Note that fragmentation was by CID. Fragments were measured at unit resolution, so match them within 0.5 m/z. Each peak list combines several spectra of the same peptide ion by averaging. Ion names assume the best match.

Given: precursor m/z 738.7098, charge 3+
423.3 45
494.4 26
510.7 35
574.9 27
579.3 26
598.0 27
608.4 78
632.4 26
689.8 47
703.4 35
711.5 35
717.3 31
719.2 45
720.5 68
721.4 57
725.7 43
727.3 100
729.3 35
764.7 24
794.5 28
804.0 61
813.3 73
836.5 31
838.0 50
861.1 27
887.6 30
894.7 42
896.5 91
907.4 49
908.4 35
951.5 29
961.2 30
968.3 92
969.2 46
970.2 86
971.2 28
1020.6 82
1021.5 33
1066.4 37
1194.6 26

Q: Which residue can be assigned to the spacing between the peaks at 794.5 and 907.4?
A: The gap is 112.9, which matches leucine or isoleucine (L/I), residue mass 113.1.

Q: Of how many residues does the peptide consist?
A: Peptide length = 19 residues.

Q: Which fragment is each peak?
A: 423.3 is y3 +FTR; 494.4 is y4 +A; 608.4 is y5 +N; 836.5 is y7 +VE; 951.5 is y8 +D; 1066.4 is y9 +D; 1194.6 is y10 +Q; 598.0 is y10^2+; 579.3 is b5; 794.5 is b7 +SQ; 907.4 is b8 +L; 510.7 is b9^2+ +L; 574.9 is b10^2+ +Q; 632.4 is b11^2+ +D; 689.8 is b12^2+ +D; 804.0 is b14^2+ +VE; 861.1 is b15^2+ +N; 896.5 is b16^2+ +A; 970.2 is b17^2+ +F; 887.6 is b16-H2O^2+; 961.2 is b17-H2O^2+; 1020.6 is b9 or b18^2+; 908.4 is b8 13C

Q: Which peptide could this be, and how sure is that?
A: SHLQISQLLQDDVENAFTR - 99%

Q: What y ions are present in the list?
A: y3, y4, y5, y7, y8, y9 and y10.

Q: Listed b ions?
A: b5, b7, b8, b9, b10, b11, b12, b14, b15, b16 and b17.

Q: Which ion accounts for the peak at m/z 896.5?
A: You are looking at b16^2+ at m/z 896.5, which corresponds to the first 16 residues (SHLQISQLLQDDVENA), charge 2+.

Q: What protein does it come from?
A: Septation protein imp2 (imp2, Q10199), residues 98 to 116.